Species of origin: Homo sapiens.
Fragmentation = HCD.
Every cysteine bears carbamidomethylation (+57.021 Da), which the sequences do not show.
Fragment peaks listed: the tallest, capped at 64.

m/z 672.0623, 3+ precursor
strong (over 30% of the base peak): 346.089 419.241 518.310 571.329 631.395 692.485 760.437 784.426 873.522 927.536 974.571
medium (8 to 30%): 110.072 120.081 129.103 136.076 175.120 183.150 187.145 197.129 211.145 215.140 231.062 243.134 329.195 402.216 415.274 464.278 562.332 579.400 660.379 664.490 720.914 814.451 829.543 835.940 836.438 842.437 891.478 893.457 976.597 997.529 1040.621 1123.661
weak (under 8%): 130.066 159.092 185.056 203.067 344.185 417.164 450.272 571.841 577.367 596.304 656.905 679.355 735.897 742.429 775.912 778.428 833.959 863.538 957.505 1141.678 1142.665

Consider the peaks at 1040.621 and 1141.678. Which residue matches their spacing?
The step is 101.057; threonine (T) has residue mass 101.048 and matches it.

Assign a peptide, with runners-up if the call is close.
KVLTM(ox)APGLITLEIVPFR - 0.90

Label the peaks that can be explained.
y6 = 760.44, y5 = 631.40, y3 = 419.24, y4 = 518.31, b9 = 927.54, y8 = 974.57, y7 = 873.52, b8 = 814.45, internal LT = 215.14, imm F = 120.08, internal LT-CO = 187.15, y1 = 175.12, b10 = 1040.62, b6 = 660.38, b11-H2O++ = 562.33, y3-NH3 = 402.22, b11-H2O = 1123.66, internal LE = 243.13, internal VP = 197.13, b2-NH3 = 211.15, y14-NH3++ = 778.43, b11 = 1141.68, y6-H2O = 742.43, internal TLE = 344.19, b9-CH4SO = 863.54

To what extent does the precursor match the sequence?
Calculated m/z 672.0638 implies an error of -2.3 ppm.

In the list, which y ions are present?
y1, y3, y4, y5, y6, y7 and y8.